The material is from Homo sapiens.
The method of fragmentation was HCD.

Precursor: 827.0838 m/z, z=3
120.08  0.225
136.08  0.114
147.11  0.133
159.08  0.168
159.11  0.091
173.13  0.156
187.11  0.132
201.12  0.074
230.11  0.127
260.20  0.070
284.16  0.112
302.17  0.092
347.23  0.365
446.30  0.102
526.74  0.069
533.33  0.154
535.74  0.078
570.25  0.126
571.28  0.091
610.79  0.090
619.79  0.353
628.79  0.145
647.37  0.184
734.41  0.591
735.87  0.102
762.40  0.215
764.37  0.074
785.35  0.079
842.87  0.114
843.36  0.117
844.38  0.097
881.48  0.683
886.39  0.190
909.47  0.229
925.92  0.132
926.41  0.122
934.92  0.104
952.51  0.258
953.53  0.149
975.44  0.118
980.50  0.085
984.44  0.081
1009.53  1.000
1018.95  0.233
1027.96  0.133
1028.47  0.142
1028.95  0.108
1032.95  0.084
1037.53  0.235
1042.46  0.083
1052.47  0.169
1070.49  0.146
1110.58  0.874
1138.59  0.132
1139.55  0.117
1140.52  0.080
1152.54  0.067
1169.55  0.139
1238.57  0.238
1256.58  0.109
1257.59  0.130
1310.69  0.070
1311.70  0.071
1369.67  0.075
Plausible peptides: {"VSSDTASHTPSVSITGAFSNSVSLK": "99%"}
Formula: C105H171N29O40
Monoisotopic mass: 2478.2238 Da
Error: +2.3 ppm
Share of listed intensity explained: 71%
Source protein: Uncharacterized protein C19orf44 (C19orf44, Q9H6X5)
Residues: 303-327
Protein's organism: Homo sapiens
Measured neutral mass: 2478.230 Da
Order not fixed by the main ion series: V1-S2, S3-H8, P10-S11
Annotation: 147.11 = y1+; 260.20 = y2+; 347.23 = y3+; 446.30 = y4+; 533.33 = y5+; 647.37 = y6+; 734.41 = y7+; 881.48 = y8+; 952.51 = y9+; 1009.53 = y10+; 1110.58 = y11+; 1310.69 = y13+; 187.11 = b2+; 785.35 = b8+; 886.39 = b9+; 535.74 = b11++; 1169.55 = b12+; 1256.58 = b13+; 628.79 = b13++; 1369.67 = b14+; 735.87 = b15++; 764.37 = b16++; 1037.53 = y21-NH3++; 1052.47 = b11-H2O+; 526.74 = b11-H2O++; 1238.57 = b13-H2O+; 619.79 = b13-H2O++; 159.11 = a2+; 159.08 = internal AS; 173.13 = internal SI-CO; 201.12 = internal SI; 230.11 = internal TGA; 284.16 = internal PSV; 302.17 = internal SIT; 120.08 = imm F; 1257.59 = b13+ 13C; 1311.70 = y13+ 13C